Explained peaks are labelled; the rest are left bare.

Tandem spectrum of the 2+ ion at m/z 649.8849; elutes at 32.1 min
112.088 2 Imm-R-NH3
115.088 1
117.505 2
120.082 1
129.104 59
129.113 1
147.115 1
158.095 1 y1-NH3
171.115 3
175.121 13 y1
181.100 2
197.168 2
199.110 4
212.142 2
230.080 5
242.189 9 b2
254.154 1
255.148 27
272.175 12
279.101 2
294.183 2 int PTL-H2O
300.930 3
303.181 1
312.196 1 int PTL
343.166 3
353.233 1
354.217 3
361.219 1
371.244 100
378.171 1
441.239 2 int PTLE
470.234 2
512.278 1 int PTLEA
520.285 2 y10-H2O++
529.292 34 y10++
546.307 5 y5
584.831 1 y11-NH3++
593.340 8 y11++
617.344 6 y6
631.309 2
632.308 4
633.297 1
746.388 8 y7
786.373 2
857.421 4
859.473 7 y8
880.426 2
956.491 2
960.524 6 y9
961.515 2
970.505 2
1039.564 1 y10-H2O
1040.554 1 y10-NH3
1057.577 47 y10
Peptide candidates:
* IKPTLEAGQSVR 99%
Elemental formula: C56H99N17O18
Calculated mass: 1297.7354 Da
Precursor error: +15.3 ppm
Matched intensity: 38%
Neutral mass: 1297.755 Da
Residues whose order the peaks leave open: G8-V11

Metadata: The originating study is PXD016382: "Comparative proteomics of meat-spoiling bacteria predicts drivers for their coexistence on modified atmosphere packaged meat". Proteins were proteolysed with trypsin. The instrument was Q Exactive HF-X, and the fragmentation method was HCD.